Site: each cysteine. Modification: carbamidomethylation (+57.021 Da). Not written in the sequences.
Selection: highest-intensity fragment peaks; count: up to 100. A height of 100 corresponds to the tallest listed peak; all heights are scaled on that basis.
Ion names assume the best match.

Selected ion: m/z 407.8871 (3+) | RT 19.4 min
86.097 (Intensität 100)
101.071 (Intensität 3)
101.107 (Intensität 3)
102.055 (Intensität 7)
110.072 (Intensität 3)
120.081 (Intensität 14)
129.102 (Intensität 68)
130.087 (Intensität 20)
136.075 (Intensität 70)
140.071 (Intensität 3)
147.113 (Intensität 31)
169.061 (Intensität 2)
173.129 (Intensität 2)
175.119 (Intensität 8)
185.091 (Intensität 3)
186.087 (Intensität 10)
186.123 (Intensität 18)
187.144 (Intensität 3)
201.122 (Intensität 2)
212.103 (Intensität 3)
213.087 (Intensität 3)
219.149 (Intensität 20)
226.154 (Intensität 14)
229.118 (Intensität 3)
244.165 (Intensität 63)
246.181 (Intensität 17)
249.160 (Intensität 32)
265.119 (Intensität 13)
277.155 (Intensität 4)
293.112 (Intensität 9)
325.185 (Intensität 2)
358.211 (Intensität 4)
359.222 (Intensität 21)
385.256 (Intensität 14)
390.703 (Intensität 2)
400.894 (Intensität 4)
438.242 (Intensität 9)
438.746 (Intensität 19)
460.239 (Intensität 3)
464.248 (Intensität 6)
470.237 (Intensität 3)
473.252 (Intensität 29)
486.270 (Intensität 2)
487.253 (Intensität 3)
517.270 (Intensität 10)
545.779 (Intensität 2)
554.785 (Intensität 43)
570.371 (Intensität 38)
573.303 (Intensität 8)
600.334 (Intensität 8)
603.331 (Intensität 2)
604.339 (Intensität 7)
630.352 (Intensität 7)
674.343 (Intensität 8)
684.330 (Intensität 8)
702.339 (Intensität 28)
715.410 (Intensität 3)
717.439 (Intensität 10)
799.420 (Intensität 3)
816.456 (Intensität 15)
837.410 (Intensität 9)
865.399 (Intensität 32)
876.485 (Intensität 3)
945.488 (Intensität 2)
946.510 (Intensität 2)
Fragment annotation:
147.113 y1 +K
244.165 y2 +P
460.239 y4 +SE
715.410 y6 +VR
358.211 y6^2+
816.456 y7 +T
473.252 y8^2+ +E
554.785 y9^2+ +Y
277.155 b2 +LY
129.102 y1-H2O
130.087 y1-NH3
226.154 y2-H2O
464.248 y8-H2O^2+
545.779 y9-H2O^2+
249.160 a2
173.129 int TV-CO
201.122 int TV
265.119 int YE-CO
293.112 int YE
470.237 int RSEP
486.270 int ETVR
86.097 immonium L/I
101.107 immonium K
102.055 immonium E
136.075 immonium Y
Rank 1: LYETVRSEPK 99%
Theoretical neutral mass: 1220.6401 Da; Precursor error: -0.5 ppm; Intensity explained: 60%; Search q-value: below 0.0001; Protein match: glutathione transferase (100116992, K7J2N2); Protein positions: 180-189; Residues the ladder does not order: V5-R6, S7-E8

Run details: This sample is of Nasonia vitripennis origin. Digested with trypsin. The instrument used was Q Exactive HF.